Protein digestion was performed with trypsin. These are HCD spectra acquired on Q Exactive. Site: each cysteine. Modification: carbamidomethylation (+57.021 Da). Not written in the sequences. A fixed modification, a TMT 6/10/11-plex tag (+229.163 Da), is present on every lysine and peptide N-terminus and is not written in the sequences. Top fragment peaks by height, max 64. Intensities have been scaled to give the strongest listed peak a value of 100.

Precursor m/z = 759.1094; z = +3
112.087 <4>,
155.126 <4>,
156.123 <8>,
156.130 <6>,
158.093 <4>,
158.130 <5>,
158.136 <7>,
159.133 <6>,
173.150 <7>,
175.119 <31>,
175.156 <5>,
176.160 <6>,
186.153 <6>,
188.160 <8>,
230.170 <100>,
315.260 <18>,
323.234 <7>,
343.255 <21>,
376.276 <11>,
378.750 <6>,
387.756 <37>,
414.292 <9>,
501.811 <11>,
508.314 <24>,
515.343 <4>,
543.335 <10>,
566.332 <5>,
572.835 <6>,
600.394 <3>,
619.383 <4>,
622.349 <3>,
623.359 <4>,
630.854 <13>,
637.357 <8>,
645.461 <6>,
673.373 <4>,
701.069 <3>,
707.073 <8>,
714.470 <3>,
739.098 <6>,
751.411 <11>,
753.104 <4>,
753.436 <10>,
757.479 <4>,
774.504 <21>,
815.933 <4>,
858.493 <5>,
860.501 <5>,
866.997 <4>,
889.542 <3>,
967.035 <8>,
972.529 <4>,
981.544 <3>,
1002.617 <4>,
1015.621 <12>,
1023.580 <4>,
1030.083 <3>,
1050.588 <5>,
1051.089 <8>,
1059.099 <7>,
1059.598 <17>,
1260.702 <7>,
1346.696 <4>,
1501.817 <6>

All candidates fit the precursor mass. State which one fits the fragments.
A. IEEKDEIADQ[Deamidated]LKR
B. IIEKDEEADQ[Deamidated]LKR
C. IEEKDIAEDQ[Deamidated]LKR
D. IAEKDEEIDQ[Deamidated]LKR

Best fit: D

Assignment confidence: almost certain, 99%
Marked peaks:
175.12 y1
645.46 y3
323.23 y3++
774.50 y4
387.76 y4++
1002.62 y6
501.81 y6++
566.33 y7++
1260.70 y8
630.85 y8++
867.00 y10++
967.04 y12++
343.26 b1
414.29 b2
543.34 b3
1015.62 b5
508.31 b5++
572.84 b6++
637.36 b7++
1501.82 b9
751.41 b9++
815.93 b10++
158.09 y1-NH3
757.48 y4-NH3
315.26 a1
515.34 a3
753.10 prec-H2O+++
753.44 prec-NH3+++
600.39 internal Q[Deamidated]LK
673.37 internal AEKD
112.09 immonium R-NH3
230.17 intact tag